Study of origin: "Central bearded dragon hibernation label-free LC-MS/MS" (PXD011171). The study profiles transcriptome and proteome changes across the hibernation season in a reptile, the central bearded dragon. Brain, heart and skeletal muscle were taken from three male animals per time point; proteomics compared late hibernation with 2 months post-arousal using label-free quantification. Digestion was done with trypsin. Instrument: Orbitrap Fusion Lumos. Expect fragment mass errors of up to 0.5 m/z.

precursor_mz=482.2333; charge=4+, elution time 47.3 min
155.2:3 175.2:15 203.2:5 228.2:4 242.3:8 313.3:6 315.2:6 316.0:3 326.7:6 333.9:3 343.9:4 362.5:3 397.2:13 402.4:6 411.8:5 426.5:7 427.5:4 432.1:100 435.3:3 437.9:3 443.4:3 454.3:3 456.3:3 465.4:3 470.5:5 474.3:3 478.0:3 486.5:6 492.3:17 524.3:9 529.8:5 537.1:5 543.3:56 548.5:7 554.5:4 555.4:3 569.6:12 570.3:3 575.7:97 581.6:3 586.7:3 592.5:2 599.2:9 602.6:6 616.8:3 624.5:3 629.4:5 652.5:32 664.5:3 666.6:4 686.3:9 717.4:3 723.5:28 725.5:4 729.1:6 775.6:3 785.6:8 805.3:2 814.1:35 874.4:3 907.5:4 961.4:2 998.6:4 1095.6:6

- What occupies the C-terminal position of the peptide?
  Arginine (R)

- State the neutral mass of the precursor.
  First m/z − 1.00728, then × 4: 1924.904 Da.

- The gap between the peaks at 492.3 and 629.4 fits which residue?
  The two peaks differ by 137.1; this matches histidine (H), residue mass 137.1.

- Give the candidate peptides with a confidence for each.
  MAPGLERLPSGMGHGMER
Reliability: almost certain, 99%

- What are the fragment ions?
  {"y1": 175.2, "b2": 203.2, "y3": 435.3, "b5": 470.5, "y4": 492.3, "y14 3+": 524.3, "y10 2+": 529.8, "y15 3+": 543.3, "y16-H2O 3+": 569.6, "y16 3+": 575.7, "b6 or y17 3+": 599.2, "y5": 629.4, "y12 2+": 664.5, "y6": 686.3, "y13 2+": 729.1, "y14 2+": 785.6, "y15 2+": 814.1, "y8": 874.4, "y9": 961.4}

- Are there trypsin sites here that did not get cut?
  1 skipped, after R7.

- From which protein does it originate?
  Heterogeneous nuclear ribonucleoprotein M isoform X2 (HNRNPM, A0A6J0SJE8), residues 435 to 452.